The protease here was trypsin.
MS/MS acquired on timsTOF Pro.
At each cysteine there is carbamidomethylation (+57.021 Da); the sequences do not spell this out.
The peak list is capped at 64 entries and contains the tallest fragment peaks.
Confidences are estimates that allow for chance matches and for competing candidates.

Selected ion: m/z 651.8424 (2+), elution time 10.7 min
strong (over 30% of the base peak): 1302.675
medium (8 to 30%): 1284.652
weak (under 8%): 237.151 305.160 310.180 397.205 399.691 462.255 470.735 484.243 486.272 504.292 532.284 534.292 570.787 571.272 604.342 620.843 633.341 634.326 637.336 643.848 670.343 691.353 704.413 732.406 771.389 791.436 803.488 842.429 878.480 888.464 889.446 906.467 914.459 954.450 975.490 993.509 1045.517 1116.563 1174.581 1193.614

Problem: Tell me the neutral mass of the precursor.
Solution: Evaluating 2 × (m/z − 1.00728) gives 1301.670 Da.

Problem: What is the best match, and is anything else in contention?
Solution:
1. KGAGFATVSSSYK | high, 99%

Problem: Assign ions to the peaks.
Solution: 310.18 is y2, 397.21 is y3, 484.24 is y4, 504.29 is a6, 532.28 is b6, 571.27 is y5, 633.34 is b7, 670.34 is y6, 704.41 is a8, 732.41 is b8, 771.39 is y7, 842.43 is y8, 878.48 is a10, 888.46 is b10-18, 889.45 is b10-17, 906.47 is b10, 975.49 is b11-18, 993.51 is b11, 1174.58 is y12, 1302.68 is p

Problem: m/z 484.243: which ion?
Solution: m/z 484.243 corresponds to y4, i.e. the last 4 residues (SSYK), charge 1+.

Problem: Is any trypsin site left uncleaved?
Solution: Yes: after K1 (1 in all).

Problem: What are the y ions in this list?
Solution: y2, y3, y4, y5, y6, y7, y8 and y12.

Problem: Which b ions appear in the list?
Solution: b6, b7, b8, b10 and b11.